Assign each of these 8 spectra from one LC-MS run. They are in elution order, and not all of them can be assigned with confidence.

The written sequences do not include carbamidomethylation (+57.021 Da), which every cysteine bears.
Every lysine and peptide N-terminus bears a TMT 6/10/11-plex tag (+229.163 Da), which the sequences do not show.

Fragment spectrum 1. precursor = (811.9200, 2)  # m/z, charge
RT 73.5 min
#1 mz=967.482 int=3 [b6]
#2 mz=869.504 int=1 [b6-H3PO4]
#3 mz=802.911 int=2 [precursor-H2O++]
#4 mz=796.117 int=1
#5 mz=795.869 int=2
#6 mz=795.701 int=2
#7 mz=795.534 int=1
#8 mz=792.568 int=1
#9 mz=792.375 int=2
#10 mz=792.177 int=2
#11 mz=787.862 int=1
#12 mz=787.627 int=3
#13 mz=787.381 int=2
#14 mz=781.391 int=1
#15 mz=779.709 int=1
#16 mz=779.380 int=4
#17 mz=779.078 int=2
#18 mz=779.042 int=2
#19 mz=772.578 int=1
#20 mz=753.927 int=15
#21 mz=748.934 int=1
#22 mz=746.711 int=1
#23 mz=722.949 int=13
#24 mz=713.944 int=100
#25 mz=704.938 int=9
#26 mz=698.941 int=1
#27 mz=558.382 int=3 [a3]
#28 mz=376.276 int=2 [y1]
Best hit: RLSS[Phospho]VDLS[Phospho]K (45%) / RLS[Phospho]SVDLS[Phospho]K (45%)

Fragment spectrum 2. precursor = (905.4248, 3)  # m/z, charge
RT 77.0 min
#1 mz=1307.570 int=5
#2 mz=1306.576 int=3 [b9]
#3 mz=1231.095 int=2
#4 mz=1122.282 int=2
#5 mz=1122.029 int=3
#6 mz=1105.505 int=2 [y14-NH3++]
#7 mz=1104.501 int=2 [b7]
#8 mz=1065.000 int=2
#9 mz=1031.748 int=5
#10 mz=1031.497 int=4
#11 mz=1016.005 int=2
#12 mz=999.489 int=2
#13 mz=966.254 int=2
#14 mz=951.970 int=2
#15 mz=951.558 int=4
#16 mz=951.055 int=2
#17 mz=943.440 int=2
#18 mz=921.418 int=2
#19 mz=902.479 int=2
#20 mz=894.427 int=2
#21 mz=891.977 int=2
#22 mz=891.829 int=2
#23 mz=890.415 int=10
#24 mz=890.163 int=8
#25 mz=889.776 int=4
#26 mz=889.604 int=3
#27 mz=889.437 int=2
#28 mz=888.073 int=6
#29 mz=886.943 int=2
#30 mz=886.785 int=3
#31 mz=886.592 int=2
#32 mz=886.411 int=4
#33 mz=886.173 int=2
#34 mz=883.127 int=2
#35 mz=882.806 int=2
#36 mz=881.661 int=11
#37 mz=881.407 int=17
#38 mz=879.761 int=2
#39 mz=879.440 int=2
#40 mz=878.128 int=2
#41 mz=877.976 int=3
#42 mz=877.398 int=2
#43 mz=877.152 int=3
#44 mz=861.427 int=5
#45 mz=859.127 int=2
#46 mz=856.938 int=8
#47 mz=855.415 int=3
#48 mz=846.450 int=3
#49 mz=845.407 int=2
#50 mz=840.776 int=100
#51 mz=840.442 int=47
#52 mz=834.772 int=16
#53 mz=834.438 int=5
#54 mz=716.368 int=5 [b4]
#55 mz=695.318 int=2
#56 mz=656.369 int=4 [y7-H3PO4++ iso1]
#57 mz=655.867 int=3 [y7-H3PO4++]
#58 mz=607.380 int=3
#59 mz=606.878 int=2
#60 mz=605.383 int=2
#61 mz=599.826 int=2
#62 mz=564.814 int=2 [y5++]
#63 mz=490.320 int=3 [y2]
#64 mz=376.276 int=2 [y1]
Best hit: EEIDMQESDIS[Phospho]KNS[Phospho]NK (90%)
Monoisotopic mass: 2713.2527 Da
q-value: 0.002

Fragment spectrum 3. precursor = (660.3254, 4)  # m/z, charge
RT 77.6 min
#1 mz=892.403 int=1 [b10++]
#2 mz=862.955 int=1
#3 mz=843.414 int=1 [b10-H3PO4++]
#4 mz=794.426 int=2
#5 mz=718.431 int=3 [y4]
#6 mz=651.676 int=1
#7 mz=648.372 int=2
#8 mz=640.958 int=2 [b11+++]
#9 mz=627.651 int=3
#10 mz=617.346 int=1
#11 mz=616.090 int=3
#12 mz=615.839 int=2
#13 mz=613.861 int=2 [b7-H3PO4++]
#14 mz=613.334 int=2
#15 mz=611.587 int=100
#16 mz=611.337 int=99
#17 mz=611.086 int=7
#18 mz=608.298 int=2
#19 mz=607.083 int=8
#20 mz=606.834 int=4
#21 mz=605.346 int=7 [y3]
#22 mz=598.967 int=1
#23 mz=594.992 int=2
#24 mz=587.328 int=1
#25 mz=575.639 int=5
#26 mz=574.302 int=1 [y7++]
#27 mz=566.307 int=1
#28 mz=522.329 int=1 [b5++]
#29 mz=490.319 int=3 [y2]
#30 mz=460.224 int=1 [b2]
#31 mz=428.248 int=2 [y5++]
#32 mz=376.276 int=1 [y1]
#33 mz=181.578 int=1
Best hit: DDIIKNS[Phospho]S[Phospho]YEHIDNK (90%)
Monoisotopic mass: 2637.2697 Da
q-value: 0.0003

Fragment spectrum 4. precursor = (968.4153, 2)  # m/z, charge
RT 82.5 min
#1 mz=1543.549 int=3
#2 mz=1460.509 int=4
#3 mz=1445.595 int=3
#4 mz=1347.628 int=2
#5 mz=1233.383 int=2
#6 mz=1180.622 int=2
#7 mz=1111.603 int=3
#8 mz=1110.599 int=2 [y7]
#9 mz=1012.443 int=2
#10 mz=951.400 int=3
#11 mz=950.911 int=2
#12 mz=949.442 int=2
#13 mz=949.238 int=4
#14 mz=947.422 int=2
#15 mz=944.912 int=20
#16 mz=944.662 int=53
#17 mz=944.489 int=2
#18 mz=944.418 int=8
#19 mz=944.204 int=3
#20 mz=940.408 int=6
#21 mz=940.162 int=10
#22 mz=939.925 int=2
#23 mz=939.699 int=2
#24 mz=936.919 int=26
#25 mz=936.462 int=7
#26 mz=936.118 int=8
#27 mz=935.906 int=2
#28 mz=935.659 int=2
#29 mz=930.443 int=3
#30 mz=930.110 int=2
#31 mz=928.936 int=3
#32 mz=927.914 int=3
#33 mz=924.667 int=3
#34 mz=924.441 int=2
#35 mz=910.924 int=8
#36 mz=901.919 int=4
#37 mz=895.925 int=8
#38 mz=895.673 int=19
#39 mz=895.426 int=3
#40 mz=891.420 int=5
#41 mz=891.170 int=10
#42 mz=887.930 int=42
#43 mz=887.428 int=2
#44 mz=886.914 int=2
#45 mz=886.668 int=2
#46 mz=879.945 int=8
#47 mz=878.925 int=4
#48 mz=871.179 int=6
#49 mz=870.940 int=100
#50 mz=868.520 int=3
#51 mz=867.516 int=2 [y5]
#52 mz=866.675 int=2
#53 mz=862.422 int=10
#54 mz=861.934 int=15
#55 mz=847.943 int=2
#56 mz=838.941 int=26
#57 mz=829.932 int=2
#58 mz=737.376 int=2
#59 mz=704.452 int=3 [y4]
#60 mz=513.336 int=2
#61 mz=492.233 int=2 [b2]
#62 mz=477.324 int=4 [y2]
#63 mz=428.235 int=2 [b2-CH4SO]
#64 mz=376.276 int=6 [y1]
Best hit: M[Oxidation]DS[Phospho]S[Phospho]NEYNITK (90%)
Monoisotopic mass: 1934.8140 Da
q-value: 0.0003

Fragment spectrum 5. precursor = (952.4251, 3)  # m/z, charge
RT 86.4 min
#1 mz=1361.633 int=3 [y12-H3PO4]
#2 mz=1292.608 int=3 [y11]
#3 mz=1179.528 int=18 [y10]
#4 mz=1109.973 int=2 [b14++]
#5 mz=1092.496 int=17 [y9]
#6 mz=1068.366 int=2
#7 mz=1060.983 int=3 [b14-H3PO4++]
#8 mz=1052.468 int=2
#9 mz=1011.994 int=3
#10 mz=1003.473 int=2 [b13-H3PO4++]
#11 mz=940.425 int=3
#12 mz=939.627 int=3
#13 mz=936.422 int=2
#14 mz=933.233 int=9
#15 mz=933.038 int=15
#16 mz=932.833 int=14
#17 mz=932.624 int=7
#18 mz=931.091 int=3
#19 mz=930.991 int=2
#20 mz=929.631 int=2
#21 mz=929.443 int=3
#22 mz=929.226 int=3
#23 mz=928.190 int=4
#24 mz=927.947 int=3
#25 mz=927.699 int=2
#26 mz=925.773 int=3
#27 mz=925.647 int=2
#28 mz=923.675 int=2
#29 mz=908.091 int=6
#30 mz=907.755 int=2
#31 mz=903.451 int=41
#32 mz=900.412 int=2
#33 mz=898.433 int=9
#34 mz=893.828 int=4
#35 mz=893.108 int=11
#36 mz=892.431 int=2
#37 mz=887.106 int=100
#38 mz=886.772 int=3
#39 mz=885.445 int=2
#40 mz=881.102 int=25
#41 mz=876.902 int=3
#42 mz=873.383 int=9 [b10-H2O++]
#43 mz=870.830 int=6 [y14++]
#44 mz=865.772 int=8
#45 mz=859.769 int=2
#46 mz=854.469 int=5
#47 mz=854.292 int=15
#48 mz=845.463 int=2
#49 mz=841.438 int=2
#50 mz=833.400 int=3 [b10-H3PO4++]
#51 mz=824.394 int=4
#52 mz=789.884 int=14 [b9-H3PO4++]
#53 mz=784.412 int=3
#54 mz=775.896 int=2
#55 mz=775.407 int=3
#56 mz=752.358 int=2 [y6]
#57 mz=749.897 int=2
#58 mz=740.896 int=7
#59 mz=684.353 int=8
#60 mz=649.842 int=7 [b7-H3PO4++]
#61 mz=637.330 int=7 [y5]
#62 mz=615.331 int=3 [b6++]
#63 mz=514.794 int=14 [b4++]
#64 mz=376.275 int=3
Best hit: KYYDSNS[Phospho]S[Phospho]ISPNEDAYVER (90%) / KYYDS[Phospho]NSS[Phospho]ISPNEDAYVER (5%)
Monoisotopic mass: 2854.2505 Da
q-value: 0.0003

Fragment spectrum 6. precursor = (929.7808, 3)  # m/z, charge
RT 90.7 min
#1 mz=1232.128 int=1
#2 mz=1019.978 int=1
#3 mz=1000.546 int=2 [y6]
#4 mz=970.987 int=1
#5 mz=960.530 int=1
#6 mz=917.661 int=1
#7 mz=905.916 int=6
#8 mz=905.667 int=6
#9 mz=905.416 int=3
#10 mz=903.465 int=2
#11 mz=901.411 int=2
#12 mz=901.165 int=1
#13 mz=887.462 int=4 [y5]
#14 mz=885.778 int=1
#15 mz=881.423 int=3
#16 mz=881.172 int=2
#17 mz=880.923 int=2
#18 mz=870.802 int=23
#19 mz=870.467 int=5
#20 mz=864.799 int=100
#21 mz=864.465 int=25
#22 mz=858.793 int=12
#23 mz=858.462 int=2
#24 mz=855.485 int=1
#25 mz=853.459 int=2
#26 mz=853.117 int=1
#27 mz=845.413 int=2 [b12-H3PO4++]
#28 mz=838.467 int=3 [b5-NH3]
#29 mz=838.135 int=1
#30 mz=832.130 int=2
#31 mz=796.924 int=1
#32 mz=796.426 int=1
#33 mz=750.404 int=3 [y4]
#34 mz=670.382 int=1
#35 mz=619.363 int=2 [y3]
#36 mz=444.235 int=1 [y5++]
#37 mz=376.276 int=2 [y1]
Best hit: NRNLQLS[Phospho]S[Phospho]EENIIHMNEK (90%)
Monoisotopic mass: 2786.3229 Da
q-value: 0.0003

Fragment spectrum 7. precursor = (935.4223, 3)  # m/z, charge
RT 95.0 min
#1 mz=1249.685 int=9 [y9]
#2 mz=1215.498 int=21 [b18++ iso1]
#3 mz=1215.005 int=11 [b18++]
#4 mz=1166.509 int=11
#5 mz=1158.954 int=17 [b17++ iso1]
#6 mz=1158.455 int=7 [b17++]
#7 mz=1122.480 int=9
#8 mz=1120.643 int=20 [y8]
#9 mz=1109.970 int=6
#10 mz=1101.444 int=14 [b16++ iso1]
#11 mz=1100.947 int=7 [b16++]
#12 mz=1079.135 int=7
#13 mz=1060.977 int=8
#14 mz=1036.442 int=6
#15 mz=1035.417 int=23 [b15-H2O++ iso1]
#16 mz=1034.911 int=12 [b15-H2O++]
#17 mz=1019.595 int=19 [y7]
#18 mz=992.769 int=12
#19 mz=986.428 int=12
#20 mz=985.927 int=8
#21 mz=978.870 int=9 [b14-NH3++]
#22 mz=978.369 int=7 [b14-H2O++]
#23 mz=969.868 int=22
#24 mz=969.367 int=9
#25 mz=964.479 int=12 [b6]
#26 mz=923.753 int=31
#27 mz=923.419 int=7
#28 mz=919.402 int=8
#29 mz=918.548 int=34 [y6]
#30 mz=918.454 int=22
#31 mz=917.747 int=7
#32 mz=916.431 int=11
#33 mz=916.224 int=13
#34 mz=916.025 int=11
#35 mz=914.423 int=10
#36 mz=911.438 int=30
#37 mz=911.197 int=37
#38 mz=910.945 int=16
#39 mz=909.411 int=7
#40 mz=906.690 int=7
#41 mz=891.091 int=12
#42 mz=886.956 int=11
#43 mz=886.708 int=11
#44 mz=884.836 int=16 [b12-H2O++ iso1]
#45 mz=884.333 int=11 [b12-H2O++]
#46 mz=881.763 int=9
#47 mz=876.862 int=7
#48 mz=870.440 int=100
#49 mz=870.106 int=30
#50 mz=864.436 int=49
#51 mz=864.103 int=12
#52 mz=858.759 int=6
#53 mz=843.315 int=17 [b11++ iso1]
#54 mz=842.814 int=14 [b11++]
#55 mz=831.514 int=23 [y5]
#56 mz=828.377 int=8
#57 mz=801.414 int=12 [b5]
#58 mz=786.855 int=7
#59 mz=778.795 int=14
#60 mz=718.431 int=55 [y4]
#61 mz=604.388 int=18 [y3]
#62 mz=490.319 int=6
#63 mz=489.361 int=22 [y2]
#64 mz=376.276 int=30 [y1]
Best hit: M[Oxidation]SHSLYT[Phospho]S[Phospho]NEETTSLNDLK (85%)
Monoisotopic mass: 2803.2430 Da

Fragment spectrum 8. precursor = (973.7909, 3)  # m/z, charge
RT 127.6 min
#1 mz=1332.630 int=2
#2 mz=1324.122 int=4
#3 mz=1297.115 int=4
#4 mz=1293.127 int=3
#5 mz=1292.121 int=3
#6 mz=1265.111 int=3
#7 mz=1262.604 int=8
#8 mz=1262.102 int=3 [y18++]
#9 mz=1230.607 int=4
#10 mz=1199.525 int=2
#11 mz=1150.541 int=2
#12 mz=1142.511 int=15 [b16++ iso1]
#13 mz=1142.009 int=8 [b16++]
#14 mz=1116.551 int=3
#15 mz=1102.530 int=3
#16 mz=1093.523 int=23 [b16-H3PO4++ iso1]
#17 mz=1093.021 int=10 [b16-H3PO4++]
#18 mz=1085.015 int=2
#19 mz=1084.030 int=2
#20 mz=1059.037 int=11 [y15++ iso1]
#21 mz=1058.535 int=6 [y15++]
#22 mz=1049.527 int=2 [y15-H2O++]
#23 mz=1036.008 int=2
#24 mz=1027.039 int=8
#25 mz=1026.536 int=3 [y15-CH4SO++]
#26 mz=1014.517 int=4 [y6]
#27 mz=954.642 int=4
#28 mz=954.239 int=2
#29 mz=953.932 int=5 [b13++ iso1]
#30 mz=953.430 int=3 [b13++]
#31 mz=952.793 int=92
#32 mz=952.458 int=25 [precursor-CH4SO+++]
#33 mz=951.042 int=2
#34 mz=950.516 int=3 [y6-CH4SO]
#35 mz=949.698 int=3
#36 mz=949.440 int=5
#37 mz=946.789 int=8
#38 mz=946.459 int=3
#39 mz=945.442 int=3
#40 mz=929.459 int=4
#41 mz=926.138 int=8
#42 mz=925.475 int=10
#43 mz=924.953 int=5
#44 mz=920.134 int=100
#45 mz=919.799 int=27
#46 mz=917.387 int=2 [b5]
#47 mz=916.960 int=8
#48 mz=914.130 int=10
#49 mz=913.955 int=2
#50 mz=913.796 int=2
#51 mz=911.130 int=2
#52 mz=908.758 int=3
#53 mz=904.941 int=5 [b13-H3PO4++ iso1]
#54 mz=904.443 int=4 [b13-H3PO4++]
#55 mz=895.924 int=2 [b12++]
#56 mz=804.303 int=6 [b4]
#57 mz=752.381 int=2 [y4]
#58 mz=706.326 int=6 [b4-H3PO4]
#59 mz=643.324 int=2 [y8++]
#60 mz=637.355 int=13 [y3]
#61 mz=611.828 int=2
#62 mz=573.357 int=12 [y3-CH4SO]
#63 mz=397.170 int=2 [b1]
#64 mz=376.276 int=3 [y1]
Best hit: S[Phospho]YEDILTCTIERDYVDNM[Oxidation]K (99%)
Monoisotopic mass: 2918.3485 Da
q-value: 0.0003

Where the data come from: Material from Plasmodium falciparum 3D7 was analysed. Conditions of this sample: strain: 3D7 DiCre PP7-HA:loxP; material: schizonts (saponin-lysed parasite pellet); medium: RPMI 1640 with Albumax II in human erythrocytes; extract: SMOAC phosphopeptide enrichment, basic reversed-phase fractionation; tmt channels: vehicle (DMSO) vs rapamycin-induced PP7 disruption, 5 each; fraction: fraction 4. Protease: trypsin. Note that the data were acquired on Orbitrap Eclipse with CID fragmentation.